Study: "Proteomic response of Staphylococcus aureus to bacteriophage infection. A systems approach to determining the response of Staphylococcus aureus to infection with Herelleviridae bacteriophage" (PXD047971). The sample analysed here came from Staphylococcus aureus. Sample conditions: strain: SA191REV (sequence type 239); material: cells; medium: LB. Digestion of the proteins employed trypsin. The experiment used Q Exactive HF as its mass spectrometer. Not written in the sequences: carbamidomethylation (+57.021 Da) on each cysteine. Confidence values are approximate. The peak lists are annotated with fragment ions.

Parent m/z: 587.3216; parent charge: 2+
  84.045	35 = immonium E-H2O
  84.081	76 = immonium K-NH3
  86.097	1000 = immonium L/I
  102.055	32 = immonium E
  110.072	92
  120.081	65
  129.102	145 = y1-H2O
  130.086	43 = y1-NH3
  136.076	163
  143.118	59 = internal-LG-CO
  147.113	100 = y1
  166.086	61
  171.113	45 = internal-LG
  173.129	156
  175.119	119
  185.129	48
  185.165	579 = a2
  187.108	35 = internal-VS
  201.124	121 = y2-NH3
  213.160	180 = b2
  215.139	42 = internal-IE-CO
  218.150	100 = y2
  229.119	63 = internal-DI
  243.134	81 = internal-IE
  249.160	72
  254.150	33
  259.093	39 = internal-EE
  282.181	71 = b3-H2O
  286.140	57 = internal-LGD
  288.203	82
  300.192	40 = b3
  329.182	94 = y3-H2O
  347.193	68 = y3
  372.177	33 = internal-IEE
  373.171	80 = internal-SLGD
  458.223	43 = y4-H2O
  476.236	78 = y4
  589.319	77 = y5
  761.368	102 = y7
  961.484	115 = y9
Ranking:
  IVSLGDIEEAK | secure
PTMs: none
Precursor mass error: -0.2 ppm
Explained intensity: 80%
Bond coverage: 8 of 10
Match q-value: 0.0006
Organism: Staphylococcus aureus
Stretches of unproven order: I1-V2, G5-D6